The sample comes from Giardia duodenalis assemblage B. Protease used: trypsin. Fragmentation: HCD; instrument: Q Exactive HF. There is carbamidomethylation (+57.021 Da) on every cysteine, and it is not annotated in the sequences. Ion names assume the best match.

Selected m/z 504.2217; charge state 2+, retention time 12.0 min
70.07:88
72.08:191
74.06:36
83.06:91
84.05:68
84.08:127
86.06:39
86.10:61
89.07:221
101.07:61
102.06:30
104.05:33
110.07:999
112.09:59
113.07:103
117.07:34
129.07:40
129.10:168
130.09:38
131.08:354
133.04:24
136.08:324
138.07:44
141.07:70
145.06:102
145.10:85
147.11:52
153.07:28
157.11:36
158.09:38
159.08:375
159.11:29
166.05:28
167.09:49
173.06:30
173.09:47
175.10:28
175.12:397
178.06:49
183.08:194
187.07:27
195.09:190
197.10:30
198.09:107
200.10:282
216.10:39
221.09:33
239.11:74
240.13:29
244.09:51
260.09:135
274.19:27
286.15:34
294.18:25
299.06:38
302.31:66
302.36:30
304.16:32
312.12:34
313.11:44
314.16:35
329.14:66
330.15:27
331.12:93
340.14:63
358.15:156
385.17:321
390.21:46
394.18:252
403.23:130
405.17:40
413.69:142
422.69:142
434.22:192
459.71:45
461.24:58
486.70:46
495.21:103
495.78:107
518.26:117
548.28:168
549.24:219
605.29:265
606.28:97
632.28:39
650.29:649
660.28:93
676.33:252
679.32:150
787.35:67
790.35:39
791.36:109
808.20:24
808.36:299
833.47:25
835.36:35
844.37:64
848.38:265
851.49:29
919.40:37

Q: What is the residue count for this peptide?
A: 8 residues.

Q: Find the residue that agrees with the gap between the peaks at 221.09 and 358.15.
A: The two peaks differ by 137.06; this matches histidine (H), residue mass 137.06.

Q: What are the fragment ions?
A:
y1	175.12
y2	274.19
y3	434.22
y4	549.24
y5	650.29
y6	787.35
y6^2+	394.18
y7	844.37
y7^2+	422.69
b2	221.09
b3	358.15
y1-H2O	157.11
y1-NH3	158.09
y5-H2O	632.28
y6-H2O^2+	385.17
y7-H2O^2+	413.69
b3-H2O	340.14
a3	330.15
precursor-H2O^2+	495.21
Imm-V	72.08
Imm-T	74.06
Imm-H	110.07
Imm-R-NH3	112.09
Imm-C(cam)	133.04
Imm-Y	136.08

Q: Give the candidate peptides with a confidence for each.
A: YGHTDCVR, 0.99
Likely co-fragmented peptide: AQEMSASQR, charge 2, m/z 504.23; its peaks: b2 200.10, b3 329.14, y3 390.21, y4 461.24, y5 548.28, y6 679.32, y7 808.36